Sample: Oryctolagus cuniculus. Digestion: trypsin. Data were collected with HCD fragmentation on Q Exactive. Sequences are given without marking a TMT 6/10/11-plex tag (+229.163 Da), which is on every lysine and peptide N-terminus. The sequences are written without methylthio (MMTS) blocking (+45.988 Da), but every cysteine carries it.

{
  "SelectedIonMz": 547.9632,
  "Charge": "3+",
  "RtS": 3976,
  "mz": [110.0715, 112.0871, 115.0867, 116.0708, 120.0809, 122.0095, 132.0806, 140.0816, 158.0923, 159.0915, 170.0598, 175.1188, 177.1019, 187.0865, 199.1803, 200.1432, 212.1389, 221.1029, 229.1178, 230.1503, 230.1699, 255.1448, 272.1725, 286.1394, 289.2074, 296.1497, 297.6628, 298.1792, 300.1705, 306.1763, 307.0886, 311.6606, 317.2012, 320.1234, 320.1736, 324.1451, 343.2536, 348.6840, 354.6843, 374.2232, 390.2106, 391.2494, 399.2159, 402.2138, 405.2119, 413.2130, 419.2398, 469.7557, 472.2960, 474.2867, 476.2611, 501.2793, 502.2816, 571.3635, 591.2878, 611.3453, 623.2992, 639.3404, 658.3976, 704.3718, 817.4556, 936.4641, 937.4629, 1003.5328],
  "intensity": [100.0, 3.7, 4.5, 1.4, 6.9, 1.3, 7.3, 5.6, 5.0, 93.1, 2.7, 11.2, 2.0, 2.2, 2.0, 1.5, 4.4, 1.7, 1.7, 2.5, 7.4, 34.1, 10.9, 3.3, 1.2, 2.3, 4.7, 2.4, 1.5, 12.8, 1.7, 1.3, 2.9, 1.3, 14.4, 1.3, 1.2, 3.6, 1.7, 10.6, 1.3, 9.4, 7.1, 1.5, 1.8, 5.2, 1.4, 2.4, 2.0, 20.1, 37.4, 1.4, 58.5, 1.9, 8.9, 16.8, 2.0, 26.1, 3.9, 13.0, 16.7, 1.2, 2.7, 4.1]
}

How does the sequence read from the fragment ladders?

For the precursor at m/z 547.9632 in charge state 3+, the neutral mass is 1640.868 Da.

Start at 19.018 (water plus a proton) and follow the y series from the C-terminus:
y1 175.1188: +156.1010 = R
y2 272.1725: +97.0537 = P
y3 419.2398: +147.0673 = F
y4 476.2611: +57.0213 = G
y5 591.2878: +115.0267 = D
y6 704.3718: +113.0840 = L/I
y7 817.4556: +113.0838 = L/I
y8 1003.5328: +186.0772 = W
Difference between MH+ and the last y ion: 638.34 = a gap (residues unknown)

b series (read from the N-terminus; start 1.007, a proton):
b1 317.2012: +316.1939 = S with the terminal +229.16
b2 374.2232: +57.0220 = G
b3 502.2816: +128.0584 = Q
b4 639.3404: +137.0588 = H

Match = SGQHWLLDGFPR, mass (calc.) = 1640.863 Da. The mass differences alone cannot distinguish L from I.

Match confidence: 99%
Fragment assignments: y1 = 175.1188, y2 = 272.1725, y3 = 419.2398, y4 = 476.2611, y5 = 591.2878, y5²⁺ = 296.1497, y6 = 704.3718, y7 = 817.4556, y8 = 1003.5328, b1 = 317.2012, b2 = 374.2232, b3 = 502.2816, b4 = 639.3404, b4²⁺ = 320.1736, b5²⁺ = 413.2130, b6²⁺ = 469.7557, y1-NH3 = 158.0923, y2-NH3 = 255.1448, y3-NH3 = 402.2138, b4-NH3²⁺ = 311.6606, a1 = 289.2074, a3 = 474.2867, a4 = 611.3453, internal-LD = 229.1178, internal-LDG = 286.1394, internal-WL = 300.1705, internal-DGF = 320.1234, internal-HW = 324.1451, imm(H) = 110.0715, imm(R-NH3) = 112.0871, imm(F) = 120.0809, imm(W) = 159.0915, whole tag = 230.1699